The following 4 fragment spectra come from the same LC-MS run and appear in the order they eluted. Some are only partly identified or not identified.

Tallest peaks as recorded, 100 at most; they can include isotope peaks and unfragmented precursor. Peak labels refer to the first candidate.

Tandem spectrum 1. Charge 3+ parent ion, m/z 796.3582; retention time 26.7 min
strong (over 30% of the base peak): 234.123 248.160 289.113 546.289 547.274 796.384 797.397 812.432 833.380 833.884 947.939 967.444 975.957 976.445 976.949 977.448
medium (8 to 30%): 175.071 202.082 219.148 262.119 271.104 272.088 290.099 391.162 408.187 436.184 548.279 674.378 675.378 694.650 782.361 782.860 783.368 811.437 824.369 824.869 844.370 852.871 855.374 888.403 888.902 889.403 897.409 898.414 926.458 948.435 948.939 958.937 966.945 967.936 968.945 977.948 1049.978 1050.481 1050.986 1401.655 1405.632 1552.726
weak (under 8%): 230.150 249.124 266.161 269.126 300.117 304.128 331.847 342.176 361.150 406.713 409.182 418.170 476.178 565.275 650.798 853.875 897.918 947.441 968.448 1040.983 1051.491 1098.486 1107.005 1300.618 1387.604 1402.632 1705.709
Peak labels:
248.160 → y2
546.289 → y5
674.378 → y6
811.437 → y7
926.458 → y8
1300.618 → y11
650.798 → y11^2
1401.655 → y12
782.860 → y13^2
833.380 → y14^2
897.409 → y15^2
947.939 → y16^2
976.445 → y17^2
1049.978 → y18^2
1107.005 → y19^2
175.071 → b2
289.113 → b3
436.184 → b4
230.150 → y2-H2O
824.369 → y14-H2O^2
888.403 → y15-H2O^2
888.902 → y15-NH3^2
967.444 → y17-H2O^2
1040.983 → y18-H2O^2
1098.486 → y19-NH3^2
271.104 → b3-H2O
272.088 → b3-NH3
418.170 → b4-H2O
476.178 → b5-NH3
408.187 → a4
202.082 → SN internal
234.123 → NF-CO internal
262.119 → NF internal
266.161 → HK internal
783.368 → y13^2 13C
824.869 → y14-H2O^2 13C
833.884 → y14^2 13C
889.403 → y15-NH3^2 13C
897.918 → y15^2 13C
898.414 → y15^2 13C2
948.435 → y16^2 13C
948.939 → y16^2 13C2
976.949 → y17^2 13C
977.448 → y17^2 13C2
977.948 → y17^2 13C3
1050.481 → y18^2 13C
1050.986 → y18^2 13C2
1051.491 → y18^2 13C3
Rank 1: SSNFGTQTYTC[Carbamidomethyl]N[Deamidated]VDHKPSNTK (confidence 55%); else SSNFGTQTYTC[Carbamidomethyl]NVDHKPSN[Deamidated]TK (confidence 40%)

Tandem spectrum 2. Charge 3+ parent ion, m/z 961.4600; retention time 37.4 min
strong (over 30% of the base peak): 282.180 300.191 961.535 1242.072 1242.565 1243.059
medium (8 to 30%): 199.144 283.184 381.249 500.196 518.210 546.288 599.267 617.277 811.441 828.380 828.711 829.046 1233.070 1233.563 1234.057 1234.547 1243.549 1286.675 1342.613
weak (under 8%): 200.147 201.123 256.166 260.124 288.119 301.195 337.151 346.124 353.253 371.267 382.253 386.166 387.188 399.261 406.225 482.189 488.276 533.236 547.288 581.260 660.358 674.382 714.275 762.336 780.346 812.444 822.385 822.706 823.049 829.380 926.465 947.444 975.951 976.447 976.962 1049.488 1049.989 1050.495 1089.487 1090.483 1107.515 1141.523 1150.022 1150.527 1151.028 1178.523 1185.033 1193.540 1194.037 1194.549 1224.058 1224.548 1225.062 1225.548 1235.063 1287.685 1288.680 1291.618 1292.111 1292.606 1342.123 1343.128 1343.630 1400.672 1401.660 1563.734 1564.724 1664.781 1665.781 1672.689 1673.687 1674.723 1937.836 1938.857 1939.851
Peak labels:
546.288 → y5
674.382 → y6
811.441 → y7
406.225 → y7^2
926.465 → y8
1400.672 → y12
1563.734 → y13
1664.781 → y14
947.444 → y16^2
975.951 → y17^2
1049.488 → y18^2
1150.022 → y20^2
1193.540 → y21^2
1242.072 → y22^2
1291.618 → y23^2
1342.123 → y24^2
199.144 → b2
300.191 → b3
399.261 → b4
1141.523 → y20-NH3^2
1185.033 → y21-NH3^2
1233.070 → y22-H2O^2
1233.563 → y22-NH3^2
282.180 → b3-H2O
381.249 → b4-H2O
371.267 → a4
201.123 → VT internal
386.166 → PSSN internal
533.236 → PSSNF internal
200.147 → b2 13C
283.184 → b3-H2O 13C
301.195 → b3 13C
382.253 → b4-H2O 13C
547.288 → y5 13C
812.444 → y7 13C
976.447 → y17^2 13C
1049.989 → y18^2 13C
1050.495 → y18^2 13C2
1150.527 → y20^2 13C
1151.028 → y20^2 13C2
1194.037 → y21^2 13C
1234.057 → y22-NH3^2 13C
1242.565 → y22^2 13C
1243.059 → y22^2 13C2
1292.111 → y23^2 13C
1292.606 → y23^2 13C2
1342.613 → y24^2 13C
1564.724 → y13 13C
1665.781 → y14 13C
Rank 1: VVTVPSSNFGTQTYTC[Carbamidomethyl]NVDHKPSNTK at M+1 (confidence 90%)
Calculated mass: 2880.3712 Da; Share of listed intensity explained: 67%; Bond coverage: 15 of 25

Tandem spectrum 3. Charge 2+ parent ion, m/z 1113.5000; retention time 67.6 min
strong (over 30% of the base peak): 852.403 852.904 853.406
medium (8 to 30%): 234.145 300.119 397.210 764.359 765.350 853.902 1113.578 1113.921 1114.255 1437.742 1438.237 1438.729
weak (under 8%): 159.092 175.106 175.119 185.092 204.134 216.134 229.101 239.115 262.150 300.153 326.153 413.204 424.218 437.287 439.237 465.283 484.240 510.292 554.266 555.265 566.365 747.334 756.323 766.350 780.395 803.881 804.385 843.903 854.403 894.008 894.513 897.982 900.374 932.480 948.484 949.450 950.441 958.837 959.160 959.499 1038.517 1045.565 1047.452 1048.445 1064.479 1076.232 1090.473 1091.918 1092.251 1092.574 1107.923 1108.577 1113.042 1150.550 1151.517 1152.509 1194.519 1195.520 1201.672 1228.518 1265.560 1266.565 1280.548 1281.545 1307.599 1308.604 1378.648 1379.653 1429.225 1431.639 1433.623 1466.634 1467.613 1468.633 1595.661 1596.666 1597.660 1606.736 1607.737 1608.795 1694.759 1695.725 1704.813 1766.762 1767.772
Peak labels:
234.145 → y2
397.210 → y3
510.292 → y4
948.484 → y8
1150.550 → y10
1265.560 → y11
1378.648 → y12
1606.736 → y14
803.881 → y14^2
852.403 → y15^2
216.134 → y2-H2O
843.903 → y15-NH3^2
300.153 → TTP internal
326.153 → PPM internal
439.237 → PPML internal
554.266 → PPMLD internal
555.265 → PPMLD internal 13C
804.385 → y14^2 13C
852.904 → y15^2 13C
853.406 → y15^2 13C2
853.902 → y15^2 13C3
1266.565 → y11 13C
1379.653 → y12 13C
1607.737 → y14 13C
Rank 1: [Carbamyl]-YNTTPPMLDSDGSFFLYSK (confidence 90%)
Calculated mass: 2224.9987 Da; Share of listed intensity explained: 50%; Bond coverage: 9 of 18

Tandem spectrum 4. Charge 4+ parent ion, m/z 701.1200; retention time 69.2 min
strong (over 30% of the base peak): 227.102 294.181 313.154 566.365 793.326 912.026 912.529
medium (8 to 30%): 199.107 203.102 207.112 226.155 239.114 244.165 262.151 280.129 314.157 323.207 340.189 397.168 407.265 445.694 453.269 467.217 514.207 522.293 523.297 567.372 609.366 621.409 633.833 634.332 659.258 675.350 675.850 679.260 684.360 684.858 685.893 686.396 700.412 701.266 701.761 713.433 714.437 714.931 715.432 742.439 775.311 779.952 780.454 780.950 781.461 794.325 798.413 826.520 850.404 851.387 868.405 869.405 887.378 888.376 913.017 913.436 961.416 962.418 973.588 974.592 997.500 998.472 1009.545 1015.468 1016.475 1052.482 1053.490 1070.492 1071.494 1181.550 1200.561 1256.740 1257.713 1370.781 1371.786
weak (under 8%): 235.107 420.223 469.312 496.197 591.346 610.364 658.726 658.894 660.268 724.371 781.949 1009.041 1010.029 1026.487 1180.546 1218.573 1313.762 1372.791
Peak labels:
244.165 → y2
469.312 → y4
566.365 → y5
713.433 → y6
826.520 → y7
973.588 → y8
1256.740 → y11
1313.762 → y12
1370.781 → y13
685.893 → y13^2
742.439 → y14^2
912.026 → y17^2
226.155 → y2-H2O
793.326 → b6-H2O
397.168 → b6-H2O^2
445.694 → b7-H2O^2
961.416 → b8-H2O
323.207 → PPK internal
340.189 → PEL internal
453.269 → PELL internal
567.372 → y5 13C
686.396 → y13^2 13C
714.437 → y6 13C
794.325 → b6-H2O 13C
912.529 → y17^2 13C
962.418 → b8-H2O 13C
974.592 → y8 13C
1371.786 → y13 13C
1372.791 → y13 13C2
Rank 1: [Carbamyl]-PPC[Carbamidomethyl]PRC[Carbamidomethyl]PAPELLGGPSVFLFPPKPK (confidence 99%)
Calculated mass: 2800.4557 Da; Share of listed intensity explained: 40%; Bond coverage: 11 of 24

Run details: The analysed material came from Homo sapiens. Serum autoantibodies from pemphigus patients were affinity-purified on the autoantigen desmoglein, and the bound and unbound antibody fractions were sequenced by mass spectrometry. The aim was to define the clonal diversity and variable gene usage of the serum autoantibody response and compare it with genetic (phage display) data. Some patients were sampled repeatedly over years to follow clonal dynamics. Serum IgG affinity-purified on desmoglein (Dsg1/Dsg3); bound and unbound fractions, heavy chains analysed, digested and run by LC-MS/MS on a Q Exactive Plus. Experimental condition: material: serum antibodies; clinical group: pemphigus; extract: desmoglein affinity column unbound fraction; method: LC-MS/MS, Q Exactive Plus. Fragment ions were generated by HCD.